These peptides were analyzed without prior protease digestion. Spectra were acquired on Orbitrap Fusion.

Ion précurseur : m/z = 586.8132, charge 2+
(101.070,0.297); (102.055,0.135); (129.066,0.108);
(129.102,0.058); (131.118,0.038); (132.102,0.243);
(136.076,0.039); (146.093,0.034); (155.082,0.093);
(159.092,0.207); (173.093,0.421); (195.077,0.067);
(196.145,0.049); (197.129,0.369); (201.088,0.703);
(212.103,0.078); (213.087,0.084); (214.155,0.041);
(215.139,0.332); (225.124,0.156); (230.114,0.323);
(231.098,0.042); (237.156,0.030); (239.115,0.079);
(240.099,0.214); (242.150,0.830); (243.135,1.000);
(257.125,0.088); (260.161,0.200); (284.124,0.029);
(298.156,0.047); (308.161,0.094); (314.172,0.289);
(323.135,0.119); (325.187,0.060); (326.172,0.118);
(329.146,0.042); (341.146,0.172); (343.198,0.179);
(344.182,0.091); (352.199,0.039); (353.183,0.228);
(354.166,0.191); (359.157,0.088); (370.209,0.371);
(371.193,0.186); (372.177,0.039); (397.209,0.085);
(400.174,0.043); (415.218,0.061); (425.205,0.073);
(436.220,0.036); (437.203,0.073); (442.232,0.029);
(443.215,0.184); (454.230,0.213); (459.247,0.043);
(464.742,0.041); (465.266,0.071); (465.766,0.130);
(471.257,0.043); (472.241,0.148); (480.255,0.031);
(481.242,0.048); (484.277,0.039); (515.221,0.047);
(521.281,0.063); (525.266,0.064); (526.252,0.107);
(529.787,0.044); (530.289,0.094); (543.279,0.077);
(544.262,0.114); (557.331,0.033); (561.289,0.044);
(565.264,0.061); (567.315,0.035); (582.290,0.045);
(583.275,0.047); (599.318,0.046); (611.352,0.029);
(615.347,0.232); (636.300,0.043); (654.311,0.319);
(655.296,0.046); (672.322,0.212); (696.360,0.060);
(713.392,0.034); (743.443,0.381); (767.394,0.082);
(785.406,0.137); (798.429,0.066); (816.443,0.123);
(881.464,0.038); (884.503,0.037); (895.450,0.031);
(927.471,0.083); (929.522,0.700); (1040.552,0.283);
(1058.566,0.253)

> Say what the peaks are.
132.102 y(1), 260.161 y(2), 201.088 b(2), 314.172 b(3), 443.215 b(4), 544.262 b(5), 672.322 b(6), 785.406 b(7), 242.150 y(2)-H2O, 243.135 y(2)-NH3, 370.209 y(3)-H2O, 371.193 y(3)-NH3, 484.277 y(4)-NH3, 425.205 b(4)-H2O, 526.252 b(5)-H2O, 654.311 b(6)-H2O, 655.296 b(6)-NH3, 767.394 b(7)-H2O, 895.450 b(8)-H2O, 173.093 a(2), 415.218 a(4), 325.187 internal TQL-H2O, 326.172 internal LET-H2O, 341.146 internal ETQ-H2O, 343.198 internal TQL, 344.182 internal LET, 354.166 internal ELE-H2O, 359.157 internal ETQ, 372.177 internal ELE, 471.257 internal TQLQ, 472.241 internal LETQ, 101.070 immonium Q, 102.055 immonium E

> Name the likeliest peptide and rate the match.
AELETQLQQI
ID confidence: 0.99
Also possible: nothing close
Likely co-fragmented peptide: IEWKRPTEI, 2+, precursor 586.33. Ions: 459.247 y(4), 615.347 y(5), 743.443 y(6), 929.522 y(7), 1040.552 b(8), 1058.566 y(8)